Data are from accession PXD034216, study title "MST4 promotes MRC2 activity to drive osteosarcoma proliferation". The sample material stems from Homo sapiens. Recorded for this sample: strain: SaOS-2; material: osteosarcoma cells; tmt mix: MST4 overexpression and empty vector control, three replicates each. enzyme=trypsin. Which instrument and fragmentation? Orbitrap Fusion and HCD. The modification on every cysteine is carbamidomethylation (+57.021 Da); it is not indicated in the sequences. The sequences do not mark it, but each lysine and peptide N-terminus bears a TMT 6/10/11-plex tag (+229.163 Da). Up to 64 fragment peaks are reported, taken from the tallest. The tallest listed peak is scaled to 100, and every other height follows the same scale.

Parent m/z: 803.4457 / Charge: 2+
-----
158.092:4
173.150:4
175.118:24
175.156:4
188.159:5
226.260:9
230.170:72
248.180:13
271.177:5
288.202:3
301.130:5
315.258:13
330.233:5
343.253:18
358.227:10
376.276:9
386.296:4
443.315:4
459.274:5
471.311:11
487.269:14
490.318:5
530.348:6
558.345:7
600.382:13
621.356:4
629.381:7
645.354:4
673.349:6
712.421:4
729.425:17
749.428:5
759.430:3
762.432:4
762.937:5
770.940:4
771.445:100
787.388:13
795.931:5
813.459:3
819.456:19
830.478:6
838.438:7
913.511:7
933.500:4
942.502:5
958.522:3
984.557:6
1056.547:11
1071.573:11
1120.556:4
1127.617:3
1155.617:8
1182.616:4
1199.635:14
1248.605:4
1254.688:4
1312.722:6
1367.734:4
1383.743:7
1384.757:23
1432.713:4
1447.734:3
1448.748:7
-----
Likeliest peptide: LQSAM[+15.9949]TEGGVVLR
Match probability: 99%
Could also be: n/a
Elemental formula: C65[13C]4H121N18[15N]O22S
Calculated monoisotopic mass: 1604.8759 Da
Explained intensity: 60%
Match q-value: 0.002
Protein match: Large ribosomal subunit protein uL18m (MRPL18, Q9H0U6)
Location: 161-173
Species: Homo sapiens
Order not shown by the fragments: none
Matched peaks:
  175.118 y1
  288.202 y2
  600.382 y6
  729.425 y7
  830.478 y8
  343.253 b1
  471.311 b2
  558.345 b3
  629.381 b4
  1120.556 b9
  158.092 y1-NH3
  271.177 y2-NH3
  913.511 y9-CH4SO
  1071.573 y11-CH4SO
  1199.635 y12-CH4SO
  712.421 b5-CH4SO
  942.502 b7-CH4SO
  1056.547 b9-CH4SO
  1155.617 b10-CH4SO
  1254.688 b11-CH4SO
  315.258 a1
  443.315 a2
  530.348 a3
  771.445 precursor-CH4SO 2+
  230.170 intact tag